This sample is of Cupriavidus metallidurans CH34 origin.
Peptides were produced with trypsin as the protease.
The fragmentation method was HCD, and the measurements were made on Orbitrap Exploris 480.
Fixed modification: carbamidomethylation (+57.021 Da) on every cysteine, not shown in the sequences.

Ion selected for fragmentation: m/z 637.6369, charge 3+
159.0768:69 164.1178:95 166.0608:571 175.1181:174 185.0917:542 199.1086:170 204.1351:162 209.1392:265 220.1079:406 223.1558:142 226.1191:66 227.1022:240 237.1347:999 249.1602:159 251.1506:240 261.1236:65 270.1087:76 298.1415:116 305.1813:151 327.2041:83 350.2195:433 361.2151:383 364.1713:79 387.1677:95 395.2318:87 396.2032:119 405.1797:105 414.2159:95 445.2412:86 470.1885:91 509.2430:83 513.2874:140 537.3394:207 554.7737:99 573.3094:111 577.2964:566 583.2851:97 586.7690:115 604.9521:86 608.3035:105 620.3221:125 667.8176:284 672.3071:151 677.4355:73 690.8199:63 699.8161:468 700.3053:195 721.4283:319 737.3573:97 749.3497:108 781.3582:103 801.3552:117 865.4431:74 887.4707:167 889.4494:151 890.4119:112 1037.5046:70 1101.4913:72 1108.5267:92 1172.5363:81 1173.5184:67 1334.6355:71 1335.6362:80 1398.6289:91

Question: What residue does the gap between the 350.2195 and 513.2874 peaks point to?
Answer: For a gap of 163.0679, the match is tyrosine (Y), with residue mass 163.0633.

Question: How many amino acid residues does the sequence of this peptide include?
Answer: The peptide has 17 residues.

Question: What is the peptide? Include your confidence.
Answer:
- VHLYPEAGDKEYGM[Oxidation]TGK (high, 99%)

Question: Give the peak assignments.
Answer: 204.1351 = y2, 209.1392 = a2, 237.1347 = b2, 298.1415 = PEA internal, 305.1813 = y3, 350.2195 = b3, 414.2159 = HLY internal, 445.2412 = y5-64, 470.1885 = PEAGD internal, 509.2430 = y5, 513.2874 = b4, 554.7737 = y11-64^2, 586.7690 = y11^2, 608.3035 = y6-64, 667.8176 = y13-64^2, 672.3071 = y6, 690.8199 = y13-18^2, 699.8161 = y13^2, 749.3497 = y14-64^2, 781.3582 = y14^2, 801.3552 = y7, 865.4431 = y8-64, 1101.4913 = y10, 1108.5267 = y11-64, 1172.5363 = y11, 1334.6355 = y13-64, 1335.6362 = y13-64 M+1, 1398.6289 = y13

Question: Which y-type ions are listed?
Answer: y2, y3, y5, y6, y7, y10, y11, y13 and y14.

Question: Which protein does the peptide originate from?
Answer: Multidrug efflux system (acrA, Q1LHB6), residues 241 to 257.